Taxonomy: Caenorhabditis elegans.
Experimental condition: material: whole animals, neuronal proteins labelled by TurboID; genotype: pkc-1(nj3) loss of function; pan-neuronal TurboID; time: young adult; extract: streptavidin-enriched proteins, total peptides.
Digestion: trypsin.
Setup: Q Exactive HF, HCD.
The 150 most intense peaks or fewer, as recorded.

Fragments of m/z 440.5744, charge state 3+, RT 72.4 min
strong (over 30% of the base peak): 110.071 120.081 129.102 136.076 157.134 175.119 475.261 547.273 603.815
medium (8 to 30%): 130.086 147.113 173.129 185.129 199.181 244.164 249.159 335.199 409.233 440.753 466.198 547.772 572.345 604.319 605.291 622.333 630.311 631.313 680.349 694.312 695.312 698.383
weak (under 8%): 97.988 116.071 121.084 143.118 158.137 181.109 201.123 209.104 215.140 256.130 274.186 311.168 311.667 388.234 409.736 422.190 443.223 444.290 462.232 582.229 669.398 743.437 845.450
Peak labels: y1 175.119, y2 274.186, y3 388.234, y4 475.261, y5 622.333, y9^2 547.273, y10^2 603.815, b6 698.383, b7 845.450, a2 199.181, Imm-F 120.081, Imm-F+i 121.084, y9^2+i 547.772, y10^2+i 604.319
Top candidate: IIREEGFSNVR
Chance of being right: 0.99
Modified residues: none | Elemental formula: C57H94N18O18 | Monoisotopic mass: 1318.6993 Da | Intensity explained: 39% | Cleavages seen: 7 of 10 | Protein: 2-methoxy-6-polyprenyl-1,4-benzoquinol methylase, mitochondrial (coq-5, P34666) | Location: 256-266 | Protein's organism: Caenorhabditis elegans | Precursor neutral mass: 1318.701 Da | Residues the ladder does not order: R3-G6